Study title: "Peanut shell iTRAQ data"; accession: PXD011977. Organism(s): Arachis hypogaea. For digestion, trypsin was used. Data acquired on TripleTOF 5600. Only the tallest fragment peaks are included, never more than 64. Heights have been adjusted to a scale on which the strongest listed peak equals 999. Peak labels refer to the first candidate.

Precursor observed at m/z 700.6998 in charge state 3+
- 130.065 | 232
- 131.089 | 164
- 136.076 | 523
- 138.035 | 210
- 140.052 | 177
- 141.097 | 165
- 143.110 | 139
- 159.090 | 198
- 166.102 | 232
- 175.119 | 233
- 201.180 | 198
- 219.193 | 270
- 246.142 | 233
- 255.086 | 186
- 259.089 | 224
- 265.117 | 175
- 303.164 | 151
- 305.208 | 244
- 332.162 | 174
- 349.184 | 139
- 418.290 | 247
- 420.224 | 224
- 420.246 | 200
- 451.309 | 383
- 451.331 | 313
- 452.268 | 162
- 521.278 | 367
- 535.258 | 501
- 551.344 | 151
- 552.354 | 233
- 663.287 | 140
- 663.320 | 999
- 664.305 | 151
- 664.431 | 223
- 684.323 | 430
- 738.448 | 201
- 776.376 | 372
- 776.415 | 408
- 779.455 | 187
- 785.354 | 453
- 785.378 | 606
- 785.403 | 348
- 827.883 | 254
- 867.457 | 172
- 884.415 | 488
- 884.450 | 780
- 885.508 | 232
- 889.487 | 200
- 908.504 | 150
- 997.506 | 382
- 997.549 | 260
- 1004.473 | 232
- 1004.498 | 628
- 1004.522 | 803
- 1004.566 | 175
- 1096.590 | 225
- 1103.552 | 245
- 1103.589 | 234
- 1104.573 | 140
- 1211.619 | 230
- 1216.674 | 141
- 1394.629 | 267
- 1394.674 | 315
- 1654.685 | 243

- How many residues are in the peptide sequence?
  Residues: 16.

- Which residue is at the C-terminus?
  Arginine (R).

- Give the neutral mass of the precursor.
  That works out to 2099.078 Da: (m/z − 1.00728) × 3.

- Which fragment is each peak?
  175.119 (y1); 349.184 (y3); 420.224 (y4); 521.278 (y5); 684.323 (y6); 785.378 (y7); 884.450 (y8); 997.549 (y9); 1096.590 (y10); 1211.619 (y11); 420.246 (b1); 535.258 (b2); 663.320 (b3); 776.415 (b4); 889.487 (b5); 1004.522 (b6); 1103.589 (b7); 1216.674 (b8); 332.162 (y3-NH3); 265.117 (int. TY); 136.076 (Y immonium)

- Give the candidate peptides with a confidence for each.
  (+304.21)-DDQILN(+0.98)VLVTYTASSR
Posterior probability: 0.99

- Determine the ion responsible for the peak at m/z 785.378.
  m/z 785.378 is identified as y7, representing the last 7 residues (TYTASSR), charge 1+.

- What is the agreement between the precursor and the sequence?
  Theory gives m/z 700.7090; the error is then -13.2 ppm.